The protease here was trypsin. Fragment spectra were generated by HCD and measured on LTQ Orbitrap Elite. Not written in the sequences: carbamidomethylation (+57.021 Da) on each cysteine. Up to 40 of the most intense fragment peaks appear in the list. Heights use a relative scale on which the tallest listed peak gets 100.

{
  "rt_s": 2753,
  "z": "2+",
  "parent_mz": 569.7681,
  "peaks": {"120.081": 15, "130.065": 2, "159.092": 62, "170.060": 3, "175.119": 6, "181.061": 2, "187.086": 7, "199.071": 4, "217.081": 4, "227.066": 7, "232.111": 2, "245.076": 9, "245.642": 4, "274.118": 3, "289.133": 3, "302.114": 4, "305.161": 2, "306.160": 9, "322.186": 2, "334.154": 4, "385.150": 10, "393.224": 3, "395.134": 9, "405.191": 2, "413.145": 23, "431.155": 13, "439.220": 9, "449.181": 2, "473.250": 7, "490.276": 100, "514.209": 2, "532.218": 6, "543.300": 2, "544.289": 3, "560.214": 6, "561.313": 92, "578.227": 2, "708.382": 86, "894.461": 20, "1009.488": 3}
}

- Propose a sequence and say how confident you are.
  * EDWFAPAFR - firm, 99%

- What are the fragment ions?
  490.276: y4, 561.313: y5, 708.382: y6, 159.092: immonium W, 413.145: b3-H2O, 894.461: y7, 120.081: immonium F, 431.155: b3, 439.220: y7-NH3++, 245.076: b2, 306.160: internal WF-CO, 473.250: y4-NH3, 227.066: b2-H2O, 560.214: b4-H2O, 175.119: y1, 334.154: internal WF, 245.642: y4++, 302.114: internal DW, 217.081: a2, 393.224: y3, 1009.488: y8, 274.118: internal DW-CO, 544.289: y5-NH3, 305.161: y2-NH3, 578.227: b4, 449.181: internal DWF, 405.191: internal WFA, 322.186: y2

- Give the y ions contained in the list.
  y1, y2, y3, y4, y5, y6, y7 and y8.

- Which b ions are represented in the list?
  b2, b3 and b4.

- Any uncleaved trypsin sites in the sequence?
  None were missed.

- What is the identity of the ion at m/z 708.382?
  That peak, m/z 708.382, is y6: the last 6 residues (FAPAFR), charge 1+.